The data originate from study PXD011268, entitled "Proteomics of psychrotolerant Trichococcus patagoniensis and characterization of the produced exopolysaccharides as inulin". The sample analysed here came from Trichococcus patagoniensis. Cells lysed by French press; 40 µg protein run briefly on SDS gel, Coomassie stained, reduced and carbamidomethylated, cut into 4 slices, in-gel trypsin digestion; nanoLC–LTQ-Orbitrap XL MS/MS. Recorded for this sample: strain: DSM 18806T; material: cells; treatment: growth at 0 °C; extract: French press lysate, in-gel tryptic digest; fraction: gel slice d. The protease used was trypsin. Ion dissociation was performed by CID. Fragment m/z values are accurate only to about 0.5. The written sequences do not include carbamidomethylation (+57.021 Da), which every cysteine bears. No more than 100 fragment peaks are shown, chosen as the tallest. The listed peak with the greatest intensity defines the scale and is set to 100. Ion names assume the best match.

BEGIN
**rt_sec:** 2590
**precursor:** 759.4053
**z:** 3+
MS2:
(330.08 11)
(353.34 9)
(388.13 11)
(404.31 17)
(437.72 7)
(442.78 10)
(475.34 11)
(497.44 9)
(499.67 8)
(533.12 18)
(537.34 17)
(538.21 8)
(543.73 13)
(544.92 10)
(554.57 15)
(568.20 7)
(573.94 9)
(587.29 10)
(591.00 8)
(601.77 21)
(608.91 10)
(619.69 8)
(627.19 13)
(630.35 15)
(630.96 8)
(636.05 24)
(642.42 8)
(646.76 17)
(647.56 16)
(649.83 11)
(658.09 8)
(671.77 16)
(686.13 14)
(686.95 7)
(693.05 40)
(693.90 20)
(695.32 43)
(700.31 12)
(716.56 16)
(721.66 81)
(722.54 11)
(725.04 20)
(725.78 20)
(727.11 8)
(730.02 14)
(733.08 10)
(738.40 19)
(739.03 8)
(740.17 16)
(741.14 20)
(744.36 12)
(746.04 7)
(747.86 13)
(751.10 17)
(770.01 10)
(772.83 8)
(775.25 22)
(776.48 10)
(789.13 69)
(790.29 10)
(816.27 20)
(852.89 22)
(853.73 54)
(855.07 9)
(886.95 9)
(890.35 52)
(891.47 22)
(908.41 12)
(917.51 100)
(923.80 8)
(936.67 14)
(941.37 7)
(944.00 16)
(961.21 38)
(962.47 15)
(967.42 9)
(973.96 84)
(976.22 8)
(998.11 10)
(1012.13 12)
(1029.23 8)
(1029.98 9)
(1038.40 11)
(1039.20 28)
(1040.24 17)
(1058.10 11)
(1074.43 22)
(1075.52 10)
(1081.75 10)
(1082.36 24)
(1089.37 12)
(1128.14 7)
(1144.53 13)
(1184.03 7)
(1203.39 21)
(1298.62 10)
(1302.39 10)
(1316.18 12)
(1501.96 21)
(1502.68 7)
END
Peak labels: 404.31 [y3], 533.12 [y4], 775.25 [y6], 890.35 [y7], 1074.43 [y9], 738.40 [y12(2+)], 789.13 [y13(2+)], 852.89 [y14(2+)], 917.51 [y15(2+)], 973.96 [y16(2+)], 1038.40 [y17(2+)], 721.66 [y18(3+)], 330.08 [b3], 700.31 [b6], 1089.37 [b9], 601.77 [b10(2+)], 961.21 [y8 or b8], 891.47 [y7 isotope], 1075.52 [y9 isotope]
Interpretation: LSEIEKTCQLLADEIEKTR (prob. 0.99)
Modified residues: only the fixed ones
Formula: C96H166N26O35S
Calculated mass: 2275.1730 Da
Share of listed intensity explained: 37%
Bond coverage: 13 of 18
Protein match: V-type ATP synthase subunit D (atpD, A0A2T5IRF9)
Residues: 148-166
Measured neutral mass: 2275.194 Da